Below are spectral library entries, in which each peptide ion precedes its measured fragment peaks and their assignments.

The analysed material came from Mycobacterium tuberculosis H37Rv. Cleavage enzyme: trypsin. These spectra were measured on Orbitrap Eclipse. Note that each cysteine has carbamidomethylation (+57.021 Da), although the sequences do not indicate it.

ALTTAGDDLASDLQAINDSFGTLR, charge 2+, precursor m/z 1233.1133
- 117.358  6
- 157.133  13 a2
- 157.801  8
- 166.777  10
- 175.119  19 y1
- 181.657  37
- 181.673  15
- 184.883  9
- 185.093  15
- 268.169  13 b3-H2O
- 286.177  9 b3
- 288.204  13 y2
- 288.789  10
- 351.206  15
- 369.217  18 b4-H2O
- 373.718  10
- 418.705  10
- 446.273  20 y4
- 460.170  12
- 561.224  14
- 593.342  17 y5
- 656.293  11
- 680.374  67 y6
- 709.314  15
- 727.328  16 b8-H2O
- 745.341  14 b8
- 795.405  33 y7
- 858.406  14
- 891.402  13
- 909.443  94 y8
- 952.949  11
- 1022.529  58 y9
- 1093.564  100 y10
- 1113.523  12
- 1204.596  18 y11-NH3
- 1221.623  48 y11
- 1334.704  47 y12
- 1335.730  14
- 1449.752  22 y13
- 1536.766  41 y14
- 1607.810  28 y15
How sure: 99%